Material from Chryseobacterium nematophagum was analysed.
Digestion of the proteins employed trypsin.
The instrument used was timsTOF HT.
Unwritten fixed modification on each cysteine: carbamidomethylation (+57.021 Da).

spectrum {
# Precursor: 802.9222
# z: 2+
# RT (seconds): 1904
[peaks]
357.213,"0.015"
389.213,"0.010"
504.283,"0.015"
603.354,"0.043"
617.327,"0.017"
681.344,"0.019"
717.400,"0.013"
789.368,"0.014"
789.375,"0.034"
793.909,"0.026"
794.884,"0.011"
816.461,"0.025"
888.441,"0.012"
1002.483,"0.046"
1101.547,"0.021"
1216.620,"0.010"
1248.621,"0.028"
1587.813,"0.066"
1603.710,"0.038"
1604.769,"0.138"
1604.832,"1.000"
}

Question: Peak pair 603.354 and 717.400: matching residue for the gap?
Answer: Observed 114.046, residue mass 114.043, matched to asparagine (N).

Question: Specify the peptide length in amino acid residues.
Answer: Number of residues: 15.

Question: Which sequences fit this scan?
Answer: KEVFVNVGDEVANGK (secure)

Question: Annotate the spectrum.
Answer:
357.213: b3
389.213: y4
504.283: b4
603.354: b5
617.327: y6
717.400: b6
789.375: y8
793.909: precursor-H2O^2
816.461: b7
888.441: y9
1002.483: y10
1101.547: y11
1216.620: b11
1248.621: y12
1604.832: precursor